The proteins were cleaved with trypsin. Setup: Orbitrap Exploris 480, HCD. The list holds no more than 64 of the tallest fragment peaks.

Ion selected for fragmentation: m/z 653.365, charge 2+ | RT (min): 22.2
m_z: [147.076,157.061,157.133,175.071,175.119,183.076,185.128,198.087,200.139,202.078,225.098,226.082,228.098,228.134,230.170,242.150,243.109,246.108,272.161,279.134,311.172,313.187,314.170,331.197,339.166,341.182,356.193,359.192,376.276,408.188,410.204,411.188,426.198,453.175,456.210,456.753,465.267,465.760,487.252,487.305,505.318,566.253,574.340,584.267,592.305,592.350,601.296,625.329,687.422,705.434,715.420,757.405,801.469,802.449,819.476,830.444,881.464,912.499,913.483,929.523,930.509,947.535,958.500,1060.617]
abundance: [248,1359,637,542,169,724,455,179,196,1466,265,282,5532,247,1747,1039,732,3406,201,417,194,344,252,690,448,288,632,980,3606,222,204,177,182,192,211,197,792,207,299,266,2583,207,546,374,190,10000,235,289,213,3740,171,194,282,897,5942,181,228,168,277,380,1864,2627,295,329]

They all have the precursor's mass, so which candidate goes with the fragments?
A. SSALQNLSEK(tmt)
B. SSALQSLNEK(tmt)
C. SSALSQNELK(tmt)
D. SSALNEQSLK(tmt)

A, that is, SSALQNLSEK(tmt). Matched b and y ions by option: 12 for A, 9 for B, 6 for C and 6 for D.

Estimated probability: 0.99
Fragment ions: 376.276 -> y1 +K(tmt); 505.318 -> y2 +E; 592.350 -> y3 +S; 705.434 -> y4 +L; 819.476 -> y5 +N; 947.535 -> y6 +Q; 1060.617 -> y7 +L; 175.071 -> b2 +SS; 246.108 -> b3 +A; 359.192 -> b4 +L; 487.252 -> b5 +Q; 601.296 -> b6 +N; 487.305 -> y2-H2O; 574.340 -> y3-H2O; 687.422 -> y4-H2O; 801.469 -> y5-H2O; 802.449 -> y5-NH3; 929.523 -> y6-H2O; 930.509 -> y6-NH3; 465.267 -> y6-H2O^2+; 465.760 -> y6-NH3^2+; 157.061 -> b2-H2O; 228.098 -> b3-H2O; 341.182 -> b4-H2O; 584.267 -> b6-NH3; 147.076 -> a2; 331.197 -> a4; 157.133 -> AL-CO internal; 185.128 -> AL internal; 200.139 -> NL-CO internal; 228.134 -> NL internal; 242.150 -> LQ internal; 243.109 -> QN internal; 272.161 -> SAL internal; 313.187 -> ALQ internal; 356.193 -> LQN internal; 230.170 -> cleaved tag